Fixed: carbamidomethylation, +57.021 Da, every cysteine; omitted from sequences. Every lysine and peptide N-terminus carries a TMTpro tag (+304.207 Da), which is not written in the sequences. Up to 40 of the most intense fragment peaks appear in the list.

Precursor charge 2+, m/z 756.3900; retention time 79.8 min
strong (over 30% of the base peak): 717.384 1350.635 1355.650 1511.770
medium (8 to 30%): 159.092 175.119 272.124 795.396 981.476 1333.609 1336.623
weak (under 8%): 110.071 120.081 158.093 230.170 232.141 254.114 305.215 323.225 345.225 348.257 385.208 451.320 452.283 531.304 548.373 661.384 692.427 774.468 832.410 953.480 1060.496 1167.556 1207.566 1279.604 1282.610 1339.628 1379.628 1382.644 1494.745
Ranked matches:
1. FNNDWWIGR (confidence 99%)
PTMs: only the fixed ones
Elemental formula: C65[13C]7H99N17[15N]2O17
Calculated mass: 1510.7642 Da
Precursor error: +0.8 ppm
Share of listed intensity explained: 42%
Bonds covered: 7 of 8
Species: Rattus norvegicus
Assigned peaks:
  120.081 immonium F
  158.093 y1-17
  159.092 immonium W
  175.119 y1
  232.141 y2
  305.215 intact tag
  345.225 y3
  452.283 b1
  531.304 y4
  717.384 y5
  795.396 b4
  832.410 y6
  953.480 a5
  981.476 b5
  1060.496 y8
  1167.556 b6
  1511.770 prec

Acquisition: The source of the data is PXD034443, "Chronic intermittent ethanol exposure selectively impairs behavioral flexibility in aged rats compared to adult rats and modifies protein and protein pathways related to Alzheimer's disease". Source organism: Rattus norvegicus. Conditions of this sample: material: hippocampus; time: young adult (8 weeks old at start); tmt mix: ethanol gavage and water gavage rats; fraction: 13. Digestion was done with trypsin. The mass spectrometer used for acquisition was Q Exactive HF.